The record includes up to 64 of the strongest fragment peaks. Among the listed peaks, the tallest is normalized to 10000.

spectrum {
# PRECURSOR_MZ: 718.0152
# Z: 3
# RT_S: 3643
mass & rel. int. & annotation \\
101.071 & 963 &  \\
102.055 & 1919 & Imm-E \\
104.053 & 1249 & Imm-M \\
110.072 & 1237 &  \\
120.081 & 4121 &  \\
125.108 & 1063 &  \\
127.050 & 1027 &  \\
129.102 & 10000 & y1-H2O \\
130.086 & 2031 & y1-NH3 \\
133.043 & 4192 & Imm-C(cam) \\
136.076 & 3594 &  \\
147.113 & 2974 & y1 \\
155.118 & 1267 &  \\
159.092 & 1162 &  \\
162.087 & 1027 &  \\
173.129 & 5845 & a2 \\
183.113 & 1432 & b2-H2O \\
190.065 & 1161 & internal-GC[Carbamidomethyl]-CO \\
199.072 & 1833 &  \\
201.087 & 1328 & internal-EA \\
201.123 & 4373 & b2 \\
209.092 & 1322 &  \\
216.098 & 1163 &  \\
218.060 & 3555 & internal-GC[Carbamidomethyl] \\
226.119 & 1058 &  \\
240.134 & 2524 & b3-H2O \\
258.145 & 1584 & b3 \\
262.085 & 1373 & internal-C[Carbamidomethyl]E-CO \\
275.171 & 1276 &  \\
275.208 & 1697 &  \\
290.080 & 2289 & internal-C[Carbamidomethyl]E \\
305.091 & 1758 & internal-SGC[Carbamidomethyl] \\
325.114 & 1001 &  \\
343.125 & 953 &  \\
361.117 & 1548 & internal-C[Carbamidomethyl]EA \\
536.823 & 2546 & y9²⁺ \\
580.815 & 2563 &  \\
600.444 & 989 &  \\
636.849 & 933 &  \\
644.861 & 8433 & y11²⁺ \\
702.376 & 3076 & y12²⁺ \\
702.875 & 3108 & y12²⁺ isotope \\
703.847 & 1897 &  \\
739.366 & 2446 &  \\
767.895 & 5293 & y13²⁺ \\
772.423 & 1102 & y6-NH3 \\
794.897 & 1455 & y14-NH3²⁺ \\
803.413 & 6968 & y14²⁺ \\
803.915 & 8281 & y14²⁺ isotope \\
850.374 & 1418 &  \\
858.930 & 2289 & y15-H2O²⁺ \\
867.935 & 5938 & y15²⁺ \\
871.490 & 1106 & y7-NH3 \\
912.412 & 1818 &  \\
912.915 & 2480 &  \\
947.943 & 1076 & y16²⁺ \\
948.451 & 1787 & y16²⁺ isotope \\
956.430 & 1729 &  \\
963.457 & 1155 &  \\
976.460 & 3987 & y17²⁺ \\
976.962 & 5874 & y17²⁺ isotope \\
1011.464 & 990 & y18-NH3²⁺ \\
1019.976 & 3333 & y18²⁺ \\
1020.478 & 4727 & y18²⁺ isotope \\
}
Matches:
1) LSGC[Carbamidomethyl]EAMDSEALVRC[Carbamidomethyl]LRGK - 99%
Formula: C86H150N28O30S3 | Bond coverage: 10 of 18 | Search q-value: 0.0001

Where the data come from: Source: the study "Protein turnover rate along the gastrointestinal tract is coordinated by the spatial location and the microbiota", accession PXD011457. This sample is of Mus musculus origin. Sample conditions: fraction: SAX fraction pH 3. Enzyme: trypsin. Peptides were fragmented with HCD.